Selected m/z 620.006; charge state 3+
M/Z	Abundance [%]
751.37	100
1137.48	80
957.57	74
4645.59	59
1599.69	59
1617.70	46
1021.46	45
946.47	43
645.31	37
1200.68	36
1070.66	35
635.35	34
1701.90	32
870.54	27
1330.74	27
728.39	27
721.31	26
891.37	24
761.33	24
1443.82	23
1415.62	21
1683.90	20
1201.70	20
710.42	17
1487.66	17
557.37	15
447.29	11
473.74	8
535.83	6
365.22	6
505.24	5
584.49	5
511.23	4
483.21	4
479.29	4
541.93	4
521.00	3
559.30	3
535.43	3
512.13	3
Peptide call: GVEELEMISGQKPVITK - almost certain
Elemental formula: C81H140N20O27S
Calculated monoisotopic mass: 1856.9918 Da
Explained intensity: 27%
From protein: Large ribosomal subunit protein uL5 (rplE, Q18CH2)
Order taken from the database: G1-V2, G10-K12, P13-K17
Ion assignments: y5 (557.37) | y8 (870.54) | y9 (957.57) | y9(2+) (479.29) | y10 (1070.66) | y10(2+) (535.83) | y11 (1201.70) | y12 (1330.74) | y13 (1443.82) | y15 (1701.90) | y15-18 (1683.90)

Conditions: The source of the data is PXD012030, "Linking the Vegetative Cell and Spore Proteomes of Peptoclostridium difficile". Sample organism: Clostridioides difficile 630. Conditions of this sample: strain: 630; method: 15N metabolic labelling; ZIC-HILIC fractionation; nanoLC FT-ICR MS/MS. The protease here was trypsin.